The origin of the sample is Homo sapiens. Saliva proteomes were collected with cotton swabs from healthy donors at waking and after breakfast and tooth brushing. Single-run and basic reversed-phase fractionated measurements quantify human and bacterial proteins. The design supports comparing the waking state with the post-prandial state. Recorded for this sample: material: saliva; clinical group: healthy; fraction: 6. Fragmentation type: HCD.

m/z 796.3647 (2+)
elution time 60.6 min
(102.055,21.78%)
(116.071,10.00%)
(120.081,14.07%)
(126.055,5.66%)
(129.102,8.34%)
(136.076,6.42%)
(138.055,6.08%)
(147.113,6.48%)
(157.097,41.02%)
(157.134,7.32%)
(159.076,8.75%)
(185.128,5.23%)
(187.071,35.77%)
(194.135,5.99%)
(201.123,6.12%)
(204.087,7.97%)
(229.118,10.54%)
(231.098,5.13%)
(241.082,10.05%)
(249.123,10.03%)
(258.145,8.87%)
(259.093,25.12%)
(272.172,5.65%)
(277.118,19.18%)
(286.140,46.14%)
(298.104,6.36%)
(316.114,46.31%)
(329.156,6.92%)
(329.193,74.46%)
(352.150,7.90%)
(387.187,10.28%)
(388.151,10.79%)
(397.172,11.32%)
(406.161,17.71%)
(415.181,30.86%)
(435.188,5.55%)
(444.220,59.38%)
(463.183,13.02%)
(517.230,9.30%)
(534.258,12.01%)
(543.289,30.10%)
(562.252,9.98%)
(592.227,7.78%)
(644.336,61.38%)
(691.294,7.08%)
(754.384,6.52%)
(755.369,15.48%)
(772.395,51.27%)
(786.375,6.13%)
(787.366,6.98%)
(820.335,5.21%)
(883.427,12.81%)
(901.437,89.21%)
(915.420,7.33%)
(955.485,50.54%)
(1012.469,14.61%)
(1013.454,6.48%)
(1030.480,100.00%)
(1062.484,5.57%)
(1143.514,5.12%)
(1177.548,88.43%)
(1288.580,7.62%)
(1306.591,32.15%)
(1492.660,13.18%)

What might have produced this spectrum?
VGEEFEEQTVDGRP
Confidence: 99%

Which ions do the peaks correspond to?
y_9	1030.480
y_8	901.437
y_10	1177.548
y_3	329.193
y_6	644.336
y_4	444.220
y_7	772.395
GEE internal	316.114
b_3	286.140
b_2	157.097
GE internal	187.071
y_11	1306.591
b_4	415.181
y_5	543.289
EE internal	259.093
Imm-E	102.055
EF internal	277.118
EEF internal	406.161
y_7-NH3	755.369
y_9-H2O	1012.469
Imm-F	120.081
y_13	1492.660
GEEF internal	463.183
y_8-H2O	883.427
a_5	534.258
b_4-H2O	397.172
EEF-H2O internal	388.151
a_4	387.187
EE-H2O internal	241.082
EF-CO internal	249.123
y_1	116.071
b_5	562.252
a_3	258.145
GE-CO internal	159.076
a_2	129.102
y_11-H2O	1288.580
b_6	691.294
parent-H2O²⁺	787.366
DGR internal	329.156
y_7-H2O	754.384
y_9-NH3	1013.454
GEE-H2O internal	298.104
TV internal	201.123
y_2	272.172
b_7	820.335
EE-CO internal	231.098

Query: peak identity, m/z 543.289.
The signal at m/z 543.289 corresponds to y_5, namely the last 5 residues (VDGRP), charge 1+.

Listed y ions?
y1, y2, y3, y4, y5, y6, y7, y8, y9, y10, y11 and y13.